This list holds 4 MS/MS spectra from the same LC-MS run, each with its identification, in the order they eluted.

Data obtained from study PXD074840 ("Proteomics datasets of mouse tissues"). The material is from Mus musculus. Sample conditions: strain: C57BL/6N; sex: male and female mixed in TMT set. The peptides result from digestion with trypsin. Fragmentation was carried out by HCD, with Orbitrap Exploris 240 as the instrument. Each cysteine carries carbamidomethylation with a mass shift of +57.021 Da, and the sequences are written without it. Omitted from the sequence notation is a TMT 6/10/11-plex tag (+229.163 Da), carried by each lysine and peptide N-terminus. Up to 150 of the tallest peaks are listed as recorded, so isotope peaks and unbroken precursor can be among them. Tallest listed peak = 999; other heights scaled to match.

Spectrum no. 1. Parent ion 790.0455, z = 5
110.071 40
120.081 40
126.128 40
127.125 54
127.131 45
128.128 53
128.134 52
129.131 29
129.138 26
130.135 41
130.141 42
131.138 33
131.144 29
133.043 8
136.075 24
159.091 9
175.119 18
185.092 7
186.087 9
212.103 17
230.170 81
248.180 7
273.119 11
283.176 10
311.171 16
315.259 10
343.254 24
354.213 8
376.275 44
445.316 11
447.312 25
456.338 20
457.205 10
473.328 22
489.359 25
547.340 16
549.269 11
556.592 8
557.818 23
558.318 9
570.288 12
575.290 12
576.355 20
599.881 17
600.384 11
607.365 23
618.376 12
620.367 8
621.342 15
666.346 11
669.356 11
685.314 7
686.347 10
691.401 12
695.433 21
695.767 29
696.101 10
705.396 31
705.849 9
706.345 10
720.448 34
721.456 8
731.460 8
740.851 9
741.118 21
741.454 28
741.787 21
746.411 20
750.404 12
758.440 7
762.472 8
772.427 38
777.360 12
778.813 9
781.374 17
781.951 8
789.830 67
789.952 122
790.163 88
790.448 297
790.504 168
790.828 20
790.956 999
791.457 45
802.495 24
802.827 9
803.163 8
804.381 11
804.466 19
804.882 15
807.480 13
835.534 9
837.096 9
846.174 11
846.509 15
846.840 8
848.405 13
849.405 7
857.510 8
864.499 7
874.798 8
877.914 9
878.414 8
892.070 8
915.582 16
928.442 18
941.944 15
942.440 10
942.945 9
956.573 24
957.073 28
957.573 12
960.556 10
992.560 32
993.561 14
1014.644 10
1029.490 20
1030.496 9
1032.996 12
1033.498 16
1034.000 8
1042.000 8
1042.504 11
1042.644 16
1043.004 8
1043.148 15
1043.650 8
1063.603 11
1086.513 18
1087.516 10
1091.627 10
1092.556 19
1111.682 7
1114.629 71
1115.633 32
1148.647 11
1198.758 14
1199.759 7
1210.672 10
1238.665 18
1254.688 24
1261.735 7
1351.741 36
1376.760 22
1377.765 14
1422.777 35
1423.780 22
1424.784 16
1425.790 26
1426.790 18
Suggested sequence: YVECFTGPNIMALHGMLINKPPDVGKK, near certain
Matched intensity: 26% | Source protein: Phytanoyl-CoA dioxygenase, peroxisomal (Phyh, O35386)
Peaks accounted for: 230.170: tag ion, 127.125: reporter ion, 128.128: reporter ion, 128.134: reporter ion, 127.131: reporter ion, 376.275: y1, 130.141: reporter ion, 130.135: reporter ion, 110.071: Imm-H, 126.128: reporter ion, 120.081: Imm-F, 131.138: reporter ion, 129.131: reporter ion, 131.144: reporter ion, 695.767: y13+++ isotope, 741.454: y14+++ isotope, 129.138: reporter ion, 136.075: Imm-Y, 802.495: y16+++, 741.787: y14+++ 2nd isotope, 695.433: y13+++, 741.118: y14+++, 1029.490: b6, 928.442: b5, 1086.513: b7, 781.374: b4, 599.881: y7++, 1042.644: y13++, 1043.148: y13++ isotope, 846.509: y17+++ isotope, 621.342: b3, 1198.758: y7, 846.174: y17+++, 600.384: y7++ isotope, 445.316: y4++, 1087.516: b7 isotope, 696.101: y13+++ 2nd isotope, 1030.496: b6 isotope, 778.813: y15+++, 802.827: y16+++ isotope, 835.534: y9++, 1043.650: y13++ 2nd isotope, 846.840: y17+++ 2nd isotope, 803.163: y16+++ 2nd isotope, 892.070: y10++, 133.043: Imm-C(cam), 1199.759: y7 isotope
Likely also present: TIYISGQVGLDPSSGQLVPGGVVEEAK/4 at m/z 790.44, with 447.312: y2, 576.355: y3, 607.365: b3, 705.396: y4, 720.448: b4, 804.466: y5, 807.480: b5, 864.499: b6, 960.556: y7, 992.560: b7, 1091.627: b8, 1114.629: y9, 1148.647: b9, 1261.735: b10, 1376.760: b11

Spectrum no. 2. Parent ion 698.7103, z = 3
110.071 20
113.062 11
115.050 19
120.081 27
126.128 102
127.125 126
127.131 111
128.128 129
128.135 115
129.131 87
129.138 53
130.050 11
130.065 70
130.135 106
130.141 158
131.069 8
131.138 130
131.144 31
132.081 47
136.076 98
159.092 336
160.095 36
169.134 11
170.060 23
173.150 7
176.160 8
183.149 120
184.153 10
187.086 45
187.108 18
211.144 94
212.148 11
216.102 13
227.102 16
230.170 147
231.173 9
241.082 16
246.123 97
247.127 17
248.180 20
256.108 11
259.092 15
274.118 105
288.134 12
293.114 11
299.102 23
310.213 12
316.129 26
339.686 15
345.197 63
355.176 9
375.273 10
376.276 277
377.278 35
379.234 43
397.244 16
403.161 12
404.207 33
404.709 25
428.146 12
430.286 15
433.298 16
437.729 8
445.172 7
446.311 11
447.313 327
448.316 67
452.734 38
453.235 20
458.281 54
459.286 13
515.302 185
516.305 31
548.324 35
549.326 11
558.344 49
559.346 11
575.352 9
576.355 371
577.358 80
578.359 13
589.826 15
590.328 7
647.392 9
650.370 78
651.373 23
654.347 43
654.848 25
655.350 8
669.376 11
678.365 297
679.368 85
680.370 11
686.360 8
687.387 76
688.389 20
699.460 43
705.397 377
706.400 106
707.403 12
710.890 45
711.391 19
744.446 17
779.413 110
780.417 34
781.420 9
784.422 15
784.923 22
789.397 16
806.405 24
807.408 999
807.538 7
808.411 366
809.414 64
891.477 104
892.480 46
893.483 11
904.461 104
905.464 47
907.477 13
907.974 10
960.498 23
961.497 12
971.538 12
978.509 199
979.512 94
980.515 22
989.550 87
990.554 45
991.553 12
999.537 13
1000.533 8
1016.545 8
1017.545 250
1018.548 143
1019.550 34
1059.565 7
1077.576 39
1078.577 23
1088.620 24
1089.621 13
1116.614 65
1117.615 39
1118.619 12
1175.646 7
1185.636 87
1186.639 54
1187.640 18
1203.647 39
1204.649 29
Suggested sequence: DLGYEPLVSWEEAK, near certain
Matched intensity: 89%
Peaks accounted for: 807.408: b5, 705.397: y4, 576.355: y3, 808.411: b5 isotope, 159.092: Imm-W, 447.313: y2, 678.365: b4, 376.276: y1, 1017.545: b7, 978.509: y6, 515.302: b3, 130.141: reporter ion, 230.170: tag ion, 1018.548: b7 isotope, 131.138: reporter ion, 128.128: reporter ion, 127.125: reporter ion, 183.149: int. PL-CO, 128.135: reporter ion, 127.131: reporter ion, 779.413: a5, 706.400: y4 isotope, 130.135: reporter ion, 274.118: int. SW, 904.461: b6, 891.477: y5, 126.128: reporter ion, 136.076: Imm-Y, 246.123: int. SW-CO, 211.144: int. PL, 979.512: y6 isotope, 989.550: a7, 129.131: reporter ion, 1185.636: b9-H2O, 679.368: b4 isotope, 577.358: y3 isotope, 650.370: a4, 687.387: y4-H2O, 448.316: y2 isotope, 1116.614: b8, 809.414: b5 2nd isotope, 345.197: b1, 458.281: b2, 1186.639: b9-H2O isotope, 129.138: reporter ion, 558.344: y3-H2O, 905.464: b6 isotope, 892.480: y5 isotope, 990.554: a7 isotope, 1077.576: y7, 1117.615: b8 isotope, 1203.647: b9, 160.095: Imm-W isotope, 377.278: y1 isotope, 780.417: a5 isotope, 1019.550: b7 2nd isotope, 516.305: b3 isotope, 131.144: reporter ion, 1204.649: b9 isotope, 316.129: int. WE, 1088.620: a8, 960.498: y6-H2O, 651.373: a4 isotope, 1078.577: y7 isotope, 980.515: y6 2nd isotope, 688.389: y4-H2O isotope, 1187.640: b9-H2O 2nd isotope, 187.108: int. VS, 247.127: int. SW-CO isotope, 227.102: int. EP, 241.082: int. EE-H2O, 397.244: int. PLVS, 789.397: b5-H2O, 259.092: int. EE, 430.286: a2, 999.537: b7-H2O, 578.359: y3 2nd isotope, 459.286: b2 isotope, 1089.621: a8 isotope, 991.553: a7 2nd isotope, 310.213: int. PLV, 403.161: int. SWE, 288.134: int. WE-CO, 707.403: y4 2nd isotope, 961.497: y6-H2O isotope, 1118.619: b8 2nd isotope, 212.148: int. PL isotope, 893.483: y5 2nd isotope, 559.346: y3-H2O isotope, 256.108: int. SW-H2O, 680.370: b4 2nd isotope, 293.114: int. YE, 184.153: int. PL-CO isotope, 781.420: a5 2nd isotope, 231.173: tag ion isotope, 1000.533: b7-H2O isotope, 437.729: y5-NH3++, 1059.565: y7-H2O, 1175.646: a9, 445.172: int. WEE

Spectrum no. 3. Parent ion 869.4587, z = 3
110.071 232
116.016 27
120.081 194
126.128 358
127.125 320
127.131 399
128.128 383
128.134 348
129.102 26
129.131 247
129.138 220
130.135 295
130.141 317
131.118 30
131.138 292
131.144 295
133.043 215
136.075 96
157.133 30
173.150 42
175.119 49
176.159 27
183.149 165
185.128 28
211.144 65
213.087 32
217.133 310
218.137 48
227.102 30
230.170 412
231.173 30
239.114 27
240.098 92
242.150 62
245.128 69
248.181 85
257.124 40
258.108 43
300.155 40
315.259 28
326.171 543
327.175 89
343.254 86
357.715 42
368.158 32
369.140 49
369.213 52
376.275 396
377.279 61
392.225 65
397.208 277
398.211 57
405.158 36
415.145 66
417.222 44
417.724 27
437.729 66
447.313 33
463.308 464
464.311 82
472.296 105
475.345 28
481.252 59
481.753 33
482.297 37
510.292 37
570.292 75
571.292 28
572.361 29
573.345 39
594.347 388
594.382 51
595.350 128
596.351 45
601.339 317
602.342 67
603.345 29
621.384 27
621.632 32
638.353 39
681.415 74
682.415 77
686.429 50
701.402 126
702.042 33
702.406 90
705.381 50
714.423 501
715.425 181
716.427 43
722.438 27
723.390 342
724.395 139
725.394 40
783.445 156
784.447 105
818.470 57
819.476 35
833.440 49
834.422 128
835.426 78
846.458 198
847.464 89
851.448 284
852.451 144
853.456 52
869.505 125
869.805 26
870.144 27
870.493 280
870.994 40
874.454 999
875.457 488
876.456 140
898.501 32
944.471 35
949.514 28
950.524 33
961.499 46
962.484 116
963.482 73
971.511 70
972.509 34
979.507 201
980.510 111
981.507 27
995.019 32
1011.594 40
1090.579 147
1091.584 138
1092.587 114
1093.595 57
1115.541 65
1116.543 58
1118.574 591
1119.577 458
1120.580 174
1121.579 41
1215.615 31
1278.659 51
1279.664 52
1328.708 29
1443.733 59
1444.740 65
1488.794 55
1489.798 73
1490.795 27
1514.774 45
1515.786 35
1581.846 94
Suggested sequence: LEELCPFPLDALQQEMSK, near certain
Matched intensity: 84% | Source protein: 2-oxoadipate dehydrogenase complex component E1 (Dhtkd1, A2ATU0)
Peaks accounted for: 874.454: b5, 1118.574: b7, 326.171: int. PLD, 714.423: b4, 875.457: b5 isotope, 463.308: y2, 1119.577: b7 isotope, 230.170: tag ion, 127.131: reporter ion, 376.275: y1, 594.347: y3, 128.128: reporter ion, 126.128: reporter ion, 128.134: reporter ion, 723.390: y4, 127.125: reporter ion, 130.141: reporter ion, 601.339: b3, 217.133: int. PF-CO, 131.144: reporter ion, 130.135: reporter ion, 131.138: reporter ion, 851.448: y5, 397.208: int. PLDA, 129.131: reporter ion, 129.138: reporter ion, 133.043: Imm-C(cam), 979.507: y6, 846.458: a5, 120.081: Imm-F, 715.425: b4 isotope, 1120.580: b7 2nd isotope, 183.149: int. PL-CO, 1090.579: a7, 852.451: y5 isotope, 876.456: b5 2nd isotope, 724.395: y4 isotope, 1091.584: a7 isotope, 834.422: y5-NH3, 595.350: y3 isotope, 962.484: y6-NH3, 1092.587: a7 2nd isotope, 980.510: y6 isotope, 472.296: b2, 240.098: int. QE-H2O, 847.464: a5 isotope, 327.175: int. PLD isotope, 343.254: b1, 464.311: y2 isotope, 835.426: y5-NH3 isotope, 570.292: int. PFPLD, 963.482: y6-NH3 isotope, 1489.798: y11 isotope, 971.511: b6, 245.128: int. PF, 602.342: b3 isotope, 211.144: int. PL, 1444.740: b10 isotope, 242.150: int. LQ, 377.279: y1 isotope, 1443.733: b10, 481.252: y6-H2O++, 1093.595: a7 3rd isotope, 398.211: int. PLDA isotope, 1488.794: y11, 853.456: y5 2nd isotope, 1279.664: y9 isotope, 1278.659: y9, 686.429: a4, 705.381: y4-H2O, 833.440: y5-H2O, 218.137: int. PF-CO isotope, 961.499: y6-H2O, 596.351: y3 2nd isotope, 1514.774: b11, 417.222: y5-H2O++, 716.427: b4 2nd isotope, 258.108: int. QE, 1121.579: b7 3rd isotope, 725.394: y4 2nd isotope, 300.155: int. LDA, 257.124: int. QQ, 573.345: a3, 638.353: int. PLDALQ, 510.292: int. PLDAL, 405.158: int. CPF, 1515.786: b11 isotope, 972.509: b6 isotope, 481.753: y6-H2O++ isotope, 231.173: tag ion isotope, 157.133: int. AL-CO, 1328.708: b9, 603.345: b3 2nd isotope, 185.128: int. AL, 571.292: int. PFPLD isotope, 315.259: a1, 1490.795: y11 2nd isotope, 417.724: y5-H2O++ isotope, 981.507: y6 2nd isotope

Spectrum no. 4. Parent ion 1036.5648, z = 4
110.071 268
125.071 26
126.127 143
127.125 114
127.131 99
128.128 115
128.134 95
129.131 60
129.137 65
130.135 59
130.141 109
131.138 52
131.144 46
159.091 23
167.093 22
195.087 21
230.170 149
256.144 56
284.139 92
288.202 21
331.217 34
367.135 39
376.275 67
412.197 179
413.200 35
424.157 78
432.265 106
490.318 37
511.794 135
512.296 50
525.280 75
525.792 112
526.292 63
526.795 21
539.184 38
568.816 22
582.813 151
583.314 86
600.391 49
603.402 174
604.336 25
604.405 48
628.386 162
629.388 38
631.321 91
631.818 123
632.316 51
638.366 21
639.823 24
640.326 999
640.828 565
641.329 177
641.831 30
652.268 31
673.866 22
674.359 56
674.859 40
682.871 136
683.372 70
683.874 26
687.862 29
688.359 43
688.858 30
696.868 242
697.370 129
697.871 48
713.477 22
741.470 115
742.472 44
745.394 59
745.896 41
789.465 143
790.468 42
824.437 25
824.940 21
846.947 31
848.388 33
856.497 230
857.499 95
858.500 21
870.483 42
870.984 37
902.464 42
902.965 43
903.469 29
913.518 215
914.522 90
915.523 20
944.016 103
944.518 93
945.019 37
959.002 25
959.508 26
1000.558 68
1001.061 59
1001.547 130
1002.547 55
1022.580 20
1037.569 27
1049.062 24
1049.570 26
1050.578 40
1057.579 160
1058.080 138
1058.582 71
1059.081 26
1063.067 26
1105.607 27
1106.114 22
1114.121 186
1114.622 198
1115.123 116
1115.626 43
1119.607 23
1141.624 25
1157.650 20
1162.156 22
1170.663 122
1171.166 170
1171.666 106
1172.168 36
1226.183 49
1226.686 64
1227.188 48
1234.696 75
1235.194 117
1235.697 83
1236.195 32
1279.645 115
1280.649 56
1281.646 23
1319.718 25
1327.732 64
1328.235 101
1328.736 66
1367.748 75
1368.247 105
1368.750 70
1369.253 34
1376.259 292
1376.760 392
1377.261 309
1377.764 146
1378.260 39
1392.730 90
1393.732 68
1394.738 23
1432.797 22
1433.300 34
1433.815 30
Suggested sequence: TTPVIDGHNDLPWQLLNLFNNQLLRPDADLNK, near certain
Matched intensity: 92% | Source protein: Dipeptidase 1 (Dpep1, P31428)
Peaks accounted for: 640.326: b10++, 640.828: b10++ isotope, 1376.760: y21++ isotope, 1377.261: y21++ 2nd isotope, 1376.259: y21++, 110.071: Imm-H, 696.868: b11++, 856.497: b6, 913.518: b7, 1114.622: y17++ isotope, 1114.121: y17++, 412.197: int. PWQ, 641.329: b10++ 2nd isotope, 603.402: y3, 1171.166: y18++ isotope, 628.386: b4, 1057.579: y16++, 582.813: b9++, 230.170: tag ion, 1377.764: y21++ 3rd isotope, 789.465: y5, 126.127: reporter ion, 1058.080: y16++ isotope, 1001.547: y7, 697.370: b11++ isotope, 631.818: b10-NH3++, 1170.663: y18++, 1235.194: y19++ isotope, 1115.123: y17++ 2nd isotope, 741.470: b5, 128.128: reporter ion, 1279.645: b10, 127.125: reporter ion, 525.792: b8++, 130.141: reporter ion, 432.265: b2, 1171.666: y18++ 2nd isotope, 1368.247: y21-NH3++ isotope, 944.016: y14++, 1328.235: y20++ isotope, 127.131: reporter ion, 857.499: b6 isotope, 128.134: reporter ion, 944.518: y14++ isotope, 284.139: int. PW, 631.321: b10-H2O++, 914.522: b7 isotope, 1392.730: b11, 583.314: b9++ isotope, 1235.697: y19++ 2nd isotope, 424.157: int. DGHN, 525.280: int. LPWQ, 1234.696: y19++, 1367.748: y21-NH3++, 1058.582: y16++ 2nd isotope, 1368.750: y21-NH3++ 2nd isotope, 1000.558: y15++, 1393.732: b11 isotope, 376.275: y1, 1328.736: y20++ 2nd isotope, 129.137: reporter ion, 1226.686: y19-NH3++ isotope, 1327.732: y20++, 526.292: b8++ isotope, 129.131: reporter ion, 745.394: b12++, 1001.061: y15++ isotope, 130.135: reporter ion, 256.144: int. PW-CO, 1280.649: b10 isotope, 1002.547: y7 isotope, 131.138: reporter ion, 632.316: b10-NH3++ isotope, 1226.183: y19-NH3++, 600.391: a4, 1227.188: y19-NH3++ 2nd isotope, 697.871: b11++ 2nd isotope, 604.405: y3 isotope, 131.144: reporter ion, 742.472: b5 isotope, 1115.626: y17++ 3rd isotope, 902.965: b14++ isotope, 688.359: b11-NH3++, 902.464: b14++, 790.468: y5 isotope, 870.483: y13++, 745.896: b12++ isotope, 1050.578: b8, 367.135: int. HND, 629.388: b4 isotope, 490.318: y2, 945.019: y14++ 2nd isotope, 870.984: y13++ isotope, 1172.168: y18++ 3rd isotope, 413.200: int. PWQ isotope, 331.217: b1, 1369.253: y21-NH3++ 3rd isotope, 1433.300: y22++ isotope, 1236.195: y19++ 3rd isotope, 688.858: b11-NH3++ isotope, 641.831: b10++ 3rd isotope, 903.469: b14++ 2nd isotope, 687.862: b11-H2O++, 1105.607: y17-NH3++, 959.508: b15++ isotope, 1059.081: y16++ 3rd isotope, 1049.570: y16-NH3++ isotope, 959.002: b15++, 1049.062: y16-NH3++, 159.091: Imm-W, 1394.738: b11 2nd isotope, 1281.646: b10 2nd isotope, 1432.797: y22++, 713.477: a5, 1162.156: y18-NH3++, 1106.114: y17-NH3++ isotope, 167.093: int. GH-CO, 638.366: int. PWQLL, 526.795: b8++ 2nd isotope, 858.500: b6 2nd isotope, 195.087: int. GH, 915.523: b7 2nd isotope, 1022.580: a8, 1157.650: y8